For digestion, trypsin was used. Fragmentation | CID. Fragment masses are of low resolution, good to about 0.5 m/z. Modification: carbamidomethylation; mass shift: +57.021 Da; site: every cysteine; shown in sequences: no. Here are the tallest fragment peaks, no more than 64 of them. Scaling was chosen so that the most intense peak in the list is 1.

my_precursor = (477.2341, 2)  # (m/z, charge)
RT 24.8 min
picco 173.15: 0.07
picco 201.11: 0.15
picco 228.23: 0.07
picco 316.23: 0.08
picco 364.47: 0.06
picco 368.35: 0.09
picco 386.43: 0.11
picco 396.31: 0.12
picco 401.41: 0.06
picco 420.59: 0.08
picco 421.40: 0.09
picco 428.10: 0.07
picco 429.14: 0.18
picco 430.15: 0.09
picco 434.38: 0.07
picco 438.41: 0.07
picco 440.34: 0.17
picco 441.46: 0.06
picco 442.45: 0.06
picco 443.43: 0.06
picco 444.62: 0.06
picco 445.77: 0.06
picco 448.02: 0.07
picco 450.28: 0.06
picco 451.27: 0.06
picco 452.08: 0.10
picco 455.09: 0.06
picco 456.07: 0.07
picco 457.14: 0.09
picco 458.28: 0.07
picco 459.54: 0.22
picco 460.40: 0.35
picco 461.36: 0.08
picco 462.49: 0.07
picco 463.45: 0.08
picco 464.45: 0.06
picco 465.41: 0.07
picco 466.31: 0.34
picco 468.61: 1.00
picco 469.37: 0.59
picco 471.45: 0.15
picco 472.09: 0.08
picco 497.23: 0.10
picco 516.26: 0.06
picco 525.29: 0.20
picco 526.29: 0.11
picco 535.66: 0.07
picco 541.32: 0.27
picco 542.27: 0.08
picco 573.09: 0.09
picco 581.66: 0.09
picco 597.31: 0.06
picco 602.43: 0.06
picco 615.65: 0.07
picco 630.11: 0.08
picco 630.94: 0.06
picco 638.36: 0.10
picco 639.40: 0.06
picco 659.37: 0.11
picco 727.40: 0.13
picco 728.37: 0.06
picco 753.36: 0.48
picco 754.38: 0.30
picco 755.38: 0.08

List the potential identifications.
AEDISYQK
Confidence in the match: strong, 95%

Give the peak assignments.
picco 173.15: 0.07 a2
picco 201.11: 0.15 b2
picco 228.23: 0.07 ?
picco 316.23: 0.08 b3
picco 364.47: 0.06 ?
picco 368.35: 0.09 ?
picco 386.43: 0.11 ?
picco 396.31: 0.12 ?
picco 401.41: 0.06 ?
picco 420.59: 0.08 ?
picco 421.40: 0.09 ?
picco 428.10: 0.07 ?
picco 429.14: 0.18 b4
picco 430.15: 0.09 ?
picco 434.38: 0.07 ?
picco 438.41: 0.07 ?
picco 440.34: 0.17 ?
picco 441.46: 0.06 ?
picco 442.45: 0.06 ?
picco 443.43: 0.06 ?
picco 444.62: 0.06 ?
picco 445.77: 0.06 ?
picco 448.02: 0.07 ?
picco 450.28: 0.06 ?
picco 451.27: 0.06 ?
picco 452.08: 0.10 ?
picco 455.09: 0.06 ?
picco 456.07: 0.07 ?
picco 457.14: 0.09 ?
picco 458.28: 0.07 ?
picco 459.54: 0.22 ?
picco 460.40: 0.35 ?
picco 461.36: 0.08 ?
picco 462.49: 0.07 ?
picco 463.45: 0.08 ?
picco 464.45: 0.06 ?
picco 465.41: 0.07 ?
picco 466.31: 0.34 ?
picco 468.61: 1.00 parent-H2O^2
picco 469.37: 0.59 ?
picco 471.45: 0.15 ?
picco 472.09: 0.08 ?
picco 497.23: 0.10 ?
picco 516.26: 0.06 b5
picco 525.29: 0.20 y4
picco 526.29: 0.11 ?
picco 535.66: 0.07 ?
picco 541.32: 0.27 ?
picco 542.27: 0.08 ?
picco 573.09: 0.09 ?
picco 581.66: 0.09 ?
picco 597.31: 0.06 ?
picco 602.43: 0.06 ?
picco 615.65: 0.07 ?
picco 630.11: 0.08 ?
picco 630.94: 0.06 ?
picco 638.36: 0.10 y5
picco 639.40: 0.06 ?
picco 659.37: 0.11 ?
picco 727.40: 0.13 ?
picco 728.37: 0.06 ?
picco 753.36: 0.48 y6
picco 754.38: 0.30 y6+i
picco 755.38: 0.08 ?

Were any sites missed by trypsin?
No.

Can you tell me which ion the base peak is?
mz=468.61; ion=parent-H2O^2; description=the whole peptide after loss of water

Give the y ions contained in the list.
y4, y5 and y6.